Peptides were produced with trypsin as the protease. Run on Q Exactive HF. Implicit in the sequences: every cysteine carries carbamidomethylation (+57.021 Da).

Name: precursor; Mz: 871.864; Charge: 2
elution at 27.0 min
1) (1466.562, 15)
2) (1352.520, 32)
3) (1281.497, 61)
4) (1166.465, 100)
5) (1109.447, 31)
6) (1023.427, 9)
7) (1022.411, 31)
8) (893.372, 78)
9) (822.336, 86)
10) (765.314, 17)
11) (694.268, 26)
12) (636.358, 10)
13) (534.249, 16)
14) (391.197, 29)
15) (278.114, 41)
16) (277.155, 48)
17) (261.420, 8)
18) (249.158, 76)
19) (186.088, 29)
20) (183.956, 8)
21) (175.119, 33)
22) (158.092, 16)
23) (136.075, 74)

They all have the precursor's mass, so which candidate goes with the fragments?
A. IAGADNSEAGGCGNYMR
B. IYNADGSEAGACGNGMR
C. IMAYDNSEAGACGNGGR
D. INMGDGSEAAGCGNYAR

IYNADGSEAGACGNGMR, labeled B.

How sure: 99%
Explained peaks:
136.075 Imm-Y
158.092 y1-NH3
175.119 y1
186.088 int(NA)
249.158 a2
277.155 b2
278.114 int(YN)
391.197 b3
534.249 y5
694.268 y6
765.314 y7
822.336 y8
893.372 y9
1022.411 y10
1109.447 y11
1166.465 y12
1281.497 y13
1352.520 y14
1466.562 y15